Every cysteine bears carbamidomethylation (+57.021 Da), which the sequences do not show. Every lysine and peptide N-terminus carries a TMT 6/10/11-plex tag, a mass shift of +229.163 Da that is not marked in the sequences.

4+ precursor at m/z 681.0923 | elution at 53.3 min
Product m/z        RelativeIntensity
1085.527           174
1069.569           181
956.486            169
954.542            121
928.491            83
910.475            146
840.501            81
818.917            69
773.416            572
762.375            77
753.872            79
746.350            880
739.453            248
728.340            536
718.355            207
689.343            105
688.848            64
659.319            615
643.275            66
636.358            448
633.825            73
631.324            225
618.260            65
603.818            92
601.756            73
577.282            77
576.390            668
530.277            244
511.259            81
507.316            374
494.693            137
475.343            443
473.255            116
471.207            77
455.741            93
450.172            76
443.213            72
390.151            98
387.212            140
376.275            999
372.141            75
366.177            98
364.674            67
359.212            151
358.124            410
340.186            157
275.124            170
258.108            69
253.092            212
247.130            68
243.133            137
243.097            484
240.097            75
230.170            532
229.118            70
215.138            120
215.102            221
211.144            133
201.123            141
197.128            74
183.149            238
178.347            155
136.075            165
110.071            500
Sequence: ENGESPLELEQLDQHHEMK, probability 99%
Molecular formula: C110[13C]8H187N29[15N]2O40S; Explained intensity: 67%; Bonds covered: 15 of 18; Protein: FYVE, RhoGEF and PH domain-containing protein 4 (FGD4, Q96M96); Taxon: Homo sapiens; Stretches of unproven order: P6-L7, E10-Q11, D13-Q14
Matched peaks:
y1	376.28
y2	507.32
y3	636.36
y4	773.42
y4 2+	387.21
y5	910.48
y5 2+	455.74
y7 2+	577.28
y8 2+	633.83
y10 2+	762.38
y11 2+	818.92
b1	359.21
b2	473.26
b3	530.28
b4	659.32
b5	746.35
b7	956.49
b8	1085.53
y6-NH3 2+	511.26
y9-H2O 2+	688.85
y9-NH3 2+	689.34
b5-H2O	728.34
a4	631.32
a5	718.36
a7	928.49
int(PL-CO)	183.15
int(LD-CO)	201.12
int(PL)	211.14
int(LE-CO)	215.14
int(LD)	229.12
int(EQ-H2O)	240.10
int(LE)	243.13
int(HH-CO)	247.13
int(EQ)	258.11
int(HH)	275.12
int(PLE)	340.19
immonium H	110.07
whole tag	230.17

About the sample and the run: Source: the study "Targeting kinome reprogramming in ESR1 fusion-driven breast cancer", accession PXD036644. Species in the dataset: Homo sapiens and Mus musculus. Cryo-pulverized tumors lysed in 8M urea, LysC/trypsin digested, TMT11 labelled, high-pH RP fractionated (96 to 25 fractions); Fe-NTA phosphopeptide enrichment; Easy-nLC 1200 with Orbitrap Fusion Lumos, HCD. Protein cleavage by trypsin. Tandem mass spectra were obtained by HCD.